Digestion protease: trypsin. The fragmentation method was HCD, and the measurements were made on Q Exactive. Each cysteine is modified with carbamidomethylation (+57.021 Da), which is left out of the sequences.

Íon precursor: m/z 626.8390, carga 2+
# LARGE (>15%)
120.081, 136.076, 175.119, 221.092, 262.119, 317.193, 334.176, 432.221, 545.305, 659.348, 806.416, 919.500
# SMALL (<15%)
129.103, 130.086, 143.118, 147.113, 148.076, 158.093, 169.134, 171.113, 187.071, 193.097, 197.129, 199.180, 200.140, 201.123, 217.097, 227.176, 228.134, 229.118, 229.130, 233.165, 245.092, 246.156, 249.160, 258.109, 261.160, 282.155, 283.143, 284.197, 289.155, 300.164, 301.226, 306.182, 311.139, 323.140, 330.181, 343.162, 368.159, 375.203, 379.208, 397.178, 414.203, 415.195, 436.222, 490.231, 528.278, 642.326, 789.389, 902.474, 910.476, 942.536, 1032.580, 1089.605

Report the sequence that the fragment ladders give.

At charge 2+, a precursor m/z of 626.8390 gives a neutral mass of 1251.663 Da.

y series, C-terminal end first, starting from the mass of water plus a proton (19.018):
y1 175.119: +156.101 = R
y2 246.156: +71.037 = A
y3 317.193: +71.037 = A
y4 432.221: +115.028 = D
y5 545.305: +113.084 = L/I
y6 659.348: +114.043 = N
y7 806.416: +147.068 = F
y8 919.500: +113.084 = L/I
y9 1032.580: +113.080 = L/I
y10 1089.605: +57.025 = G
How far from the last y ion to MH+? 163.07 = Y

b ladder as read from the N-terminus, with a proton (1.007) as the base:
b2 221.092: +220.085 = a gap consistent with G + Y
b3 334.176: +113.084 = L/I

YGILFNIDAAR is the matched peptide, and its calculated mass is 1251.661 Da. Caveat: nothing in these steps tells L from I.

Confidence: near certain, 99%
Fragment matches:
ion	m/z
imm F	120.081
imm Y	136.076
int(GI-CO)	143.118
y1-NH3	158.093
int(GI)	171.113
y1	175.119
int(DA)	187.071
a2	193.097
int(IL-CO)	199.180
int(NI-CO)	200.140
int(ID-CO)	201.123
b2	221.092
int(IL)	227.176
int(NI)	228.134
int(ID)	229.118
y2-NH3	229.130
int(LF-CO)	233.165
y2	246.156
int(DAA)	258.109
int(LF)	261.160
int(FN)	262.119
int(GIL)	284.197
y3-NH3	300.164
a3	306.182
y3	317.193
y6 2+	330.181
b3	334.176
int(NID)	343.162
int(LFN)	375.203
y4-NH3	415.195
y4	432.221
int(FNID)	490.231
y5-NH3	528.278
y5	545.305
y6-NH3	642.326
y6	659.348
y7-NH3	789.389
y7	806.416
y8-NH3	902.474
y8	919.500
y9	1032.580
y10	1089.605